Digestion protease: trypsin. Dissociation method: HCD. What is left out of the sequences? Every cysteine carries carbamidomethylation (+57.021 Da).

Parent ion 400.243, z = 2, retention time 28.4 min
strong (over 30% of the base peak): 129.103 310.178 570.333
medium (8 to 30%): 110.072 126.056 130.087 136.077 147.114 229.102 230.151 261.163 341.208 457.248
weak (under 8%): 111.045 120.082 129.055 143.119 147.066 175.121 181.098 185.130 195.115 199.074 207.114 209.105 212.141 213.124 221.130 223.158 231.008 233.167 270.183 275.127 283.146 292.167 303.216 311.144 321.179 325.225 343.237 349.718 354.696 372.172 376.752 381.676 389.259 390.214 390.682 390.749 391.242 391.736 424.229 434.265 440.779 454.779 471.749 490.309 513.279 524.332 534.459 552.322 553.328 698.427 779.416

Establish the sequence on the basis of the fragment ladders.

Converting the precursor at m/z 400.243 (2+) to neutral mass gives 798.471 Da.

The y series goes from the C-terminus, and its starting value is water plus a proton (19.018):
y1 147.114: +128.096 = K
y2 310.178: +163.064 = Y
y3 457.248: +147.070 = F
y4 570.333: +113.085 = L/I
y5 698.427: +128.094 = K
Final y -> MH+: 101.05 = T

From the N-terminus, the b series, with one proton (1.007) as its origin:
b2 230.151: +229.144 = a gap that may be K + T (this step gives no order)
b3 343.237: +113.086 = L/I
b4 490.309: +147.072 = F
How far from the last b ion to MH+ minus water? 291.16 = a gap that may be K + Y (this step gives no order)

Sequence matched: TKLFYK (theoretical mass 798.464 Da). These steps cannot tell L from I.

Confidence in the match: firm, 99%
Assigned peaks: 120.082 immonium F, 129.103 y1-H2O, 130.087 y1-NH3, 136.077 immonium Y, 147.114 y1, 212.141 b2-H2O, 213.124 b2-NH3, 230.151 b2, 233.167 int(LF-CO), 261.163 int(LF), 292.167 y2-H2O, 310.178 y2, 325.225 b3-H2O, 341.208 y5-NH3^2+, 343.237 b3, 349.718 y5^2+, 389.259 int(KLF), 424.229 int(LFY), 457.248 y3, 490.309 b4, 552.322 y4-H2O, 570.333 y4, 698.427 y5